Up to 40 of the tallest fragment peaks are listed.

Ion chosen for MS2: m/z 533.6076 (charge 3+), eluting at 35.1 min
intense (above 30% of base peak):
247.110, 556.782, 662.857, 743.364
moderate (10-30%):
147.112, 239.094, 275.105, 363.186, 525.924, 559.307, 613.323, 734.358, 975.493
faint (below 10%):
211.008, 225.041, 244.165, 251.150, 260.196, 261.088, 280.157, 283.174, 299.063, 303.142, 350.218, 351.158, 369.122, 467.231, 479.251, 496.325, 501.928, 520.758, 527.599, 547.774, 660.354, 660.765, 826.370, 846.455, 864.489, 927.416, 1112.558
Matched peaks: 147.112 (y1), 363.186 (y3), 559.307 (y5), 280.157 (y5^2), 660.354 (y6), 846.455 (y7), 975.493 (y8), 1112.558 (y9), 556.782 (y9^2), 613.323 (y10^2), 662.857 (y11^2), 743.364 (y12^2), 275.105 (b2), 520.758 (b8^2), 479.251 (y8-H2O^2), 547.774 (y9-H2O^2), 734.358 (y12-H2O^2), 247.110 (a2), 527.599 (precursor-H2O^3), 251.150 (internal LH), 261.088 (internal C(+58.01)V), 350.218 (internal VLH)
Match: LC(+58.01)VLHEK(+58.01)TPVSEK (confidence 0.75)

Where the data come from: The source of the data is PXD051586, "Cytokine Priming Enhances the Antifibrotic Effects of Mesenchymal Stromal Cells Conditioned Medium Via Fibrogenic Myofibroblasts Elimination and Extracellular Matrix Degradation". Organism: Homo sapiens. The sample: strain: adipose-derived mesenchymal stromal cells; material: conditioned medium; treatment: none (resting); extract: proteins retained on 3 kDa filter. Protease: trypsin. Measured on Orbitrap Fusion.